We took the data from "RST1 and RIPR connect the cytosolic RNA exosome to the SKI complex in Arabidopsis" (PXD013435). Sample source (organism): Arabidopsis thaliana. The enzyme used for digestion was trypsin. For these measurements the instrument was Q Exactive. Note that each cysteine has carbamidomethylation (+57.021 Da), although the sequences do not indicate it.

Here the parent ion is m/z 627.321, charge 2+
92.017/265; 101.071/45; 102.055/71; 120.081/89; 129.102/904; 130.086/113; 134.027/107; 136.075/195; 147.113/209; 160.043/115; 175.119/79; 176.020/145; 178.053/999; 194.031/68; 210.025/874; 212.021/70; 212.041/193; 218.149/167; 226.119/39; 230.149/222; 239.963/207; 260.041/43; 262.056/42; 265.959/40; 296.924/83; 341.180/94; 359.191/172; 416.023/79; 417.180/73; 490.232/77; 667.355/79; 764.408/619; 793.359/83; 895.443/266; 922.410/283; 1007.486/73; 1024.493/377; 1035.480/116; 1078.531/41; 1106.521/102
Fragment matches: {"175.119": "y1 +R", "667.355": "y5", "764.408": "y6 +P", "895.443": "y7 +M", "1024.493": "y8 +E", "230.149": "b2 +TK", "359.191": "b3 +E", "490.232": "b4 +M", "341.180": "b3-H2O", "102.055": "imm(E)", "120.081": "imm(F)"}
Proposed peptide: TKEMPPTFFR, probability 0.99
Modifications: none
Elemental formula: C58H88N14O15S
Theoretical neutral mass: 1252.6274 Da
Intensity explained: 27%
Observed mass: 1252.627 Da
Order taken from the database: T1-K2, P6-F9